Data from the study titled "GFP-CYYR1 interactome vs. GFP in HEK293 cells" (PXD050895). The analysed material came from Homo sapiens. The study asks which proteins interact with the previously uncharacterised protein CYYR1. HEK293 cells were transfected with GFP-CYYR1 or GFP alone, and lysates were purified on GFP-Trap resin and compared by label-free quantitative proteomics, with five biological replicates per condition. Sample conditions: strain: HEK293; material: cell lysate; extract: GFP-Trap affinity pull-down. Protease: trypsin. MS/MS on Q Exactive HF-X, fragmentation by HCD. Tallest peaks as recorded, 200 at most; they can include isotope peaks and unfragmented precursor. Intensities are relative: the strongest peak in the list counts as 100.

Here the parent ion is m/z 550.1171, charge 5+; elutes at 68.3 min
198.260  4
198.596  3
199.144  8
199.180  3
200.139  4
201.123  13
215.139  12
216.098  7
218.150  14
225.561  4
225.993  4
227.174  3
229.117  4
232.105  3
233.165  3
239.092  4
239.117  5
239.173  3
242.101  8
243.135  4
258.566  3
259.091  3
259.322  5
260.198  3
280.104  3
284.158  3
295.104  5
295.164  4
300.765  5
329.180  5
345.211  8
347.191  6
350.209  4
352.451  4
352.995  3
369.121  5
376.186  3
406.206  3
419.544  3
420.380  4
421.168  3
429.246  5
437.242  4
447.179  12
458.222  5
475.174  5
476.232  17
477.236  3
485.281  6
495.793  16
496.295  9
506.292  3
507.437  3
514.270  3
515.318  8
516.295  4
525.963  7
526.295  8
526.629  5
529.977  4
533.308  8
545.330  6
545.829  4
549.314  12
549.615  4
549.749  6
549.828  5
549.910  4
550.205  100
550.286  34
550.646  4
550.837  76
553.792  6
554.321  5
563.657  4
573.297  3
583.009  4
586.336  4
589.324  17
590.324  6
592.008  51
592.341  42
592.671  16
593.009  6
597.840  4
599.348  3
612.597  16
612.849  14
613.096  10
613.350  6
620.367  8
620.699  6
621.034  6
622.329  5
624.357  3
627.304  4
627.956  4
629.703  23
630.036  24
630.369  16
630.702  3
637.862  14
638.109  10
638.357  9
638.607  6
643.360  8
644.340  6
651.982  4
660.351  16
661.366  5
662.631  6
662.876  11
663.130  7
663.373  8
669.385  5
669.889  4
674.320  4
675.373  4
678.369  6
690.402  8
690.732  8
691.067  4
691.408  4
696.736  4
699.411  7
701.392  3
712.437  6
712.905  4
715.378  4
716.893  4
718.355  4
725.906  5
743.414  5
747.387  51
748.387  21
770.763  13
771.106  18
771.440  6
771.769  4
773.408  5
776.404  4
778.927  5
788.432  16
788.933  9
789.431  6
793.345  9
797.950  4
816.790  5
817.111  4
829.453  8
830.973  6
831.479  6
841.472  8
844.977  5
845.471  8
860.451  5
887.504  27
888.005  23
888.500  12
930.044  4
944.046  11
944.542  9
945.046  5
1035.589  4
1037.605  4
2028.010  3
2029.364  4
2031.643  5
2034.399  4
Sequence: VVTHGGRVLAVTAIRENLISALEEAK
Match confidence: high
Mods: none; Mass error: -0.4 ppm; Matched intensity: 39%; Taxon: Homo sapiens; Residues whose order the peaks leave open: T3-H4, G5-A10, I14-N17, A25-K26
What each peak is: 199.144 = b2+ | 199.180 = internal LI-CO | 200.139 = y2-H2O+ | 201.123 = y2-NH3+ | 215.139 = internal LE-CO | 218.150 = y2+ | 227.174 = internal LI | 243.135 = internal LE | 259.091 = internal EE | 295.164 = y5++ | 329.180 = y3-H2O+ | 347.191 = y3+ | 437.242 = b4+ | 458.222 = y4-H2O+ | 476.232 = y4+ | 477.236 = y4+ isotope | 495.793 = b10++ | 496.295 = b10++ isotope | 545.330 = b11++ | 545.829 = b11++ isotope | 586.336 = y16+++ | 589.324 = y5+ | 590.324 = y5+ isotope | 592.008 = b17+++ | 592.341 = b17+++ isotope | 592.671 = b17+++ 2nd isotope | 593.009 = b17+++ 3rd isotope | 629.703 = b18+++ | 630.036 = b18+++ isotope | 630.369 = b18+++ 2nd isotope | 630.702 = b18+++ 3rd isotope | 660.351 = y6+ | 678.369 = y12-NH3++ | 743.414 = y13++ | 747.387 = y7+ | 748.387 = y7+ isotope | 770.763 = y22+++ | 778.927 = y14++ | 829.453 = y15++ | 887.504 = b17++ | 888.005 = b17++ isotope | 888.500 = b17++ 2nd isotope | 944.046 = b18++ | 944.542 = b18++ isotope | 945.046 = b18++ 2nd isotope | 1035.589 = b20-NH3++